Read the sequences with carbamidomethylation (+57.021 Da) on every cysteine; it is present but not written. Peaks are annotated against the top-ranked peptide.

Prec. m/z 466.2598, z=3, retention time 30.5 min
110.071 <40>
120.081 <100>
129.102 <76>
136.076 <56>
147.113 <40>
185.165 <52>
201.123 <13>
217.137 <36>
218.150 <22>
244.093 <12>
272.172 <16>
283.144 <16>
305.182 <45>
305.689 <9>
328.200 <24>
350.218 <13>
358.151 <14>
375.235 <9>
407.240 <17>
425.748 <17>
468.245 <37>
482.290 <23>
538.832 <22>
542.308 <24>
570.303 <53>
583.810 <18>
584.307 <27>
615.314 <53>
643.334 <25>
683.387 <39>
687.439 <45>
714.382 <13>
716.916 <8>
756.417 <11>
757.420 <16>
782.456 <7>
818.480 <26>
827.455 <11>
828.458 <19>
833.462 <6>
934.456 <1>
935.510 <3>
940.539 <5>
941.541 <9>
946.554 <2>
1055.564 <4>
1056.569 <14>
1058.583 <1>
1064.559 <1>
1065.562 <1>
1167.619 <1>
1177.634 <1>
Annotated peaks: y1 +K 147.113 | y2 +A 218.150 | y3 +S 305.182 | y4 +Y 468.245 | y5 +F 615.314 | y6 +V 714.382 | b3 +LVH 350.218 | b4 +G 407.240 | b5 +Y 570.303 | b6 +I 683.387 | b7 +V 782.456 | y1-H2O 129.102 | y2-NH3 201.123 | a2 185.165 | a5 542.308 | internal HGY 358.151 | imm(H) 110.071 | imm(F) 120.081 | imm(Y) 136.076
Leading candidate: LVHGYIVFYSAK
Chance of being right: 0.99
Close rivals: none
PTMs: none
Molecular formula: C69H101N15O16
Calculated monoisotopic mass: 1395.7551 Da
Error: +1.8 ppm
Bonds covered: 9 of 11

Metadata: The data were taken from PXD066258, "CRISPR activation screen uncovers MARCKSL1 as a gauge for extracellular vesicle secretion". The sample under study is from Homo sapiens. Digestion enzyme: trypsin. Ion dissociation was performed by HCD.